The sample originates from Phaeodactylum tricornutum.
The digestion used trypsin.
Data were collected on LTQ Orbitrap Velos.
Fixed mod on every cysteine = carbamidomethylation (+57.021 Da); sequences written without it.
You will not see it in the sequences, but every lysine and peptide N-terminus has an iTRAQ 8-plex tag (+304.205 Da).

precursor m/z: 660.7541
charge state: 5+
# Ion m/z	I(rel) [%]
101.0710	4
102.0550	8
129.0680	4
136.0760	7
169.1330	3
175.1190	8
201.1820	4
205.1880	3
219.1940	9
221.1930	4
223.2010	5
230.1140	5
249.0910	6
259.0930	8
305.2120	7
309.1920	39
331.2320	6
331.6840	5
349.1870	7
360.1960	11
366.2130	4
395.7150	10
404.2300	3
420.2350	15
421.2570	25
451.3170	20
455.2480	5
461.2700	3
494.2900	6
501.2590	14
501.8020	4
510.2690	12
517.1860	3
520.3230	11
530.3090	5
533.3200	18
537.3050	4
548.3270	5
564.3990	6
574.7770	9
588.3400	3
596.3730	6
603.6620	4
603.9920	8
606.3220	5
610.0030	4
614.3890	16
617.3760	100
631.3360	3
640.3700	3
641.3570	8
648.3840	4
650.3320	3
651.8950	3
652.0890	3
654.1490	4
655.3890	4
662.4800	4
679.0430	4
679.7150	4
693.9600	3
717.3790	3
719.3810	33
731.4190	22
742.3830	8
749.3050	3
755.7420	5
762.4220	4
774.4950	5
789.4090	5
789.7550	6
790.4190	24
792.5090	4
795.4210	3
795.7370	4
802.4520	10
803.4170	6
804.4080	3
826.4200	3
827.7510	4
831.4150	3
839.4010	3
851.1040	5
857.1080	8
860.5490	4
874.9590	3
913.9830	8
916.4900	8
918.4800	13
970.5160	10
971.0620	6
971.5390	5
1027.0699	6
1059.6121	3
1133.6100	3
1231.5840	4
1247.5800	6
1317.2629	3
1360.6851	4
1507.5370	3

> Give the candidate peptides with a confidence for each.
DLEGAQTM[Oxidation]IDKIIDDTNANPVFVR, 0.99

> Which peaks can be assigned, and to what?
617.3760 [y5]; 309.1920 [y5 2+]; 719.3810 [b4]; 421.2570 [y3]; 790.4190 [b5]; 731.4190 [y6]; 533.3200 [b2]; 420.2350 [b1]; 918.4800 [b6]; 520.3230 [y4]; 802.4520 [y7]; 970.5160 [b12 2+]; 916.4900 [y8]; 913.9830 [b11 2+]; 102.0550 [imm(E)]; 175.1190 [y1]; 305.2120 [cleaved tag]; 1027.0699 [b13 2+]; 1247.5800 [y11]; 249.0910 [int TM[Oxidation]]; 548.3270 [int DK]; 774.4950 [int IDKI]; 230.1140 [int QT]; 366.2130 [y6 2+]; 762.4220 [a5]; 101.0710 [imm(Q)]; 1360.6851 [y12]; 404.2300 [y3-NH3]; 1133.6100 [b15-NH3 2+]

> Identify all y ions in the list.
y1, y3, y4, y5, y6, y7, y8, y11 and y12.

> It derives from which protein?
Plant heme peroxidase family profile domain-containing protein (PTTT1_LOCUS40768, A0A8J9TAI0), residues 40 to 63.